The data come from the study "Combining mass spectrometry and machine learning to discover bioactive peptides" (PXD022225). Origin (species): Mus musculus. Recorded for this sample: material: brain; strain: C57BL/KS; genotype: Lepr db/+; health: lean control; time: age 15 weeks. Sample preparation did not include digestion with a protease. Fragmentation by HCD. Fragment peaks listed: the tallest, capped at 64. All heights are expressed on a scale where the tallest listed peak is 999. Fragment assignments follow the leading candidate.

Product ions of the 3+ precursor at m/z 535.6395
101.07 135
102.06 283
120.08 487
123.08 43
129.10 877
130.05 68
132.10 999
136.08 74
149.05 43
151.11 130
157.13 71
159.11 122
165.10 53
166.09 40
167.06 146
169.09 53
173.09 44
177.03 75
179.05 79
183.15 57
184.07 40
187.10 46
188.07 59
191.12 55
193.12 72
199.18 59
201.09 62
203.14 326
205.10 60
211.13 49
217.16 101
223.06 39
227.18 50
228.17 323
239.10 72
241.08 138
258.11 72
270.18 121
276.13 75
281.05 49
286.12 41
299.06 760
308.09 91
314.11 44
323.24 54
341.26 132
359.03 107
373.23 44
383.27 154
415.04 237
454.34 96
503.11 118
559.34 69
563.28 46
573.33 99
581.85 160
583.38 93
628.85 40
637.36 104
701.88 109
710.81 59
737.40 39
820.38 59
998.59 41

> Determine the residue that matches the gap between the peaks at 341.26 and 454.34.
They sit 113.08 apart, and that matches leucine or isoleucine (L/I) (residue mass 113.08).

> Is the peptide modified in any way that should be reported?
Negative.

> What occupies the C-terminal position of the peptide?
L/I (leucine or isoleucine).

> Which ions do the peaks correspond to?
132.10 -> y1 +L; 203.14 -> y2 +A; 228.17 -> b2 +VK; 341.26 -> b3 +L; 454.34 -> b4 +I; 583.38 -> b5 +E; 998.59 -> b9; 573.33 -> b10^2 +F; 637.36 -> b11^2 +Q; 701.88 -> b12^2 +E; 737.40 -> b13^2 +A; 323.24 -> b3-18; 628.85 -> b11-17^2; 101.07 -> Q immonium; 102.06 -> E immonium; 120.08 -> F immonium

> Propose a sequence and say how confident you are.
VKLIESKEAFQEAL, firm, 99%

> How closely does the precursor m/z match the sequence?
From the calculated m/z, 535.6347, an error of +9.1 ppm follows.

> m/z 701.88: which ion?
The m/z 701.88 peak is b12^2, meaning the first 12 residues (VKLIESKEAFQE), charge 2+.

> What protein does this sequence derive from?
Thioredoxin (Txn, P10639), residues 2 to 15.

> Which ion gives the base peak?
The peak at m/z 132.10 comes from y1, that is, the last residue (L), charge 1+.